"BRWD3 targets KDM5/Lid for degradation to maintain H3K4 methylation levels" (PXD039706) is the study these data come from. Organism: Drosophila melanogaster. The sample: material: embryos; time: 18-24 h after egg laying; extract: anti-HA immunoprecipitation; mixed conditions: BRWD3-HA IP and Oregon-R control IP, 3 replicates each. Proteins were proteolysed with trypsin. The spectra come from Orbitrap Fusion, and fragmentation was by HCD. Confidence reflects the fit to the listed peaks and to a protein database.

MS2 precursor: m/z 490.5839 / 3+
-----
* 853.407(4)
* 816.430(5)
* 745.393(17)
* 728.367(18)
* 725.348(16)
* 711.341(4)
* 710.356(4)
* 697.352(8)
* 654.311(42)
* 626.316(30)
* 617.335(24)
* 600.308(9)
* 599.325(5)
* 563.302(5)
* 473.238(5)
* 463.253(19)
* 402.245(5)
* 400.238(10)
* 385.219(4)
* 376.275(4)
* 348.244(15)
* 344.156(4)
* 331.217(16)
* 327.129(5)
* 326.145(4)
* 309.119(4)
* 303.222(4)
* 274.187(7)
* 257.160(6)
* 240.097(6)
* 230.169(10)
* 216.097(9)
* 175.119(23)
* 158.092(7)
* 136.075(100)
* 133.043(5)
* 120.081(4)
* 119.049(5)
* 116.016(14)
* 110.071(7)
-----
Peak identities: 175.119: y1 | 274.187: y2 | 402.245: y3 | 617.335: y5 | 745.393: y6 | 816.430: y7 | 331.217: b1 | 654.311: b3 | 725.348: b4 | 853.407: b5 | 158.092: y1-NH3 | 257.160: y2-NH3 | 385.219: y3-NH3 | 599.325: y5-H2O | 600.308: y5-NH3 | 728.367: y6-NH3 | 473.238: b2-H2O | 303.222: a1 | 463.253: a2 | 626.316: a3 | 697.352: a4 | 216.097: internal QS | 326.145: internal QQS-H2O | 344.156: internal QQS | 133.043: C(cam) immonium | 136.075: Y immonium | 230.169: whole tag
Proposed peptide: [+229.1629]-TC[+57.0215]YAQQSQVR (very high, 99%)
Mods: a TMT 6/10/11-plex tag on the N-terminus and carbamidomethylation on C2
Monoisotopic mass: 1468.7296 Da
Error: +0.2 ppm
Taxon: Drosophila melanogaster
Order not fixed by the main ion series: C2-Y3, Q6-S7